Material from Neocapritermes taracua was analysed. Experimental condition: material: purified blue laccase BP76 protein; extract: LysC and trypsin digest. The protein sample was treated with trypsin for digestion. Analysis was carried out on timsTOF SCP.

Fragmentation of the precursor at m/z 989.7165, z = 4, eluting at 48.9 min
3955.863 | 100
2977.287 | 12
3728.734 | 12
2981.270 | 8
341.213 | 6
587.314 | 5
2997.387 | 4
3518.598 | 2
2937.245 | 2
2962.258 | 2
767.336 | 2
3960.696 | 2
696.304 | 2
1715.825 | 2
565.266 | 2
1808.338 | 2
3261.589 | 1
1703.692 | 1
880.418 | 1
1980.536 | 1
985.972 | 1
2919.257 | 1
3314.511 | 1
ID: VQIVM(ox)GDVTPASDLHHPFHLHGYDFFVIAMDQFR
P(correct): 60%
Neutral mass: 3954.837 Da
Fragment ions: 341.213 b3, 565.266 y4, 587.314 b5, 696.304 y5, 767.336 y6, 880.418 y7, 1808.338 y31^2, 2997.387 y25, 3728.734 y32, 3955.863 precursor